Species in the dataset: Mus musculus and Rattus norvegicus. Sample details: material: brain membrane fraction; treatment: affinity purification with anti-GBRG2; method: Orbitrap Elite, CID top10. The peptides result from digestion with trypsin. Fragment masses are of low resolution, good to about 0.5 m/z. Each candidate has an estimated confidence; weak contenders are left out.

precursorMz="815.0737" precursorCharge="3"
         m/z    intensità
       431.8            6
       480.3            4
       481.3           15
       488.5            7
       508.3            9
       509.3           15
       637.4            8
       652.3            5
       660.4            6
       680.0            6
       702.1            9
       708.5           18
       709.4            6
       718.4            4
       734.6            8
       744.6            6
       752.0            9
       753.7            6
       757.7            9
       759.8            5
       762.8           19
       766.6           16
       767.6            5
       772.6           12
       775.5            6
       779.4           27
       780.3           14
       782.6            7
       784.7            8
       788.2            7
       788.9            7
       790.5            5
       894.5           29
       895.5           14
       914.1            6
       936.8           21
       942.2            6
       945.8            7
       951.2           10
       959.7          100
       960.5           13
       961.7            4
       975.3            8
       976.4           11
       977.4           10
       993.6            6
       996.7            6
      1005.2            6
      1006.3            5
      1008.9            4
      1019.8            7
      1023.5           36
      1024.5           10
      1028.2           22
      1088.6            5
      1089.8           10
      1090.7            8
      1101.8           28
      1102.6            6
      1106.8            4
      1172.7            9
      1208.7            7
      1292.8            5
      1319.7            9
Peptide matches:
- QLFHPEQLIT[Formyl]GKEDAANNYAR [likely]
- QLFHPEQLITGK[Formyl]EDAANNYAR [long shot]
Localization is not certain.
Neutral mass: 2442.199 Da
Peak identities, taking the likeliest candidate: y5 at 637.4, y6 at 708.5, y7 at 779.4, y8 at 894.5, y9 at 1023.5, y11 at 1208.7, y14^2+ at 782.6, y17^2+ at 959.7, y18^2+ at 1028.2, y19^2+ at 1101.8, y20^3+ at 772.6, b8 at 993.6, b9 at 1106.8, b11 at 1292.8, b13^2+ at 775.5, y12-18 at 1319.7, b4-18 at 508.3, b4-17 at 509.3, b9-18 at 1088.6, b9-17 at 1089.8, b12-18^2+ at 702.1, b13-18^2+ or y20-18^3+ at 766.6, y6 M+1 at 709.4, y7 M+1 at 780.3, y8 M+1 at 895.5, y9 M+1 at 1024.5, b9-17 M+1 at 1090.7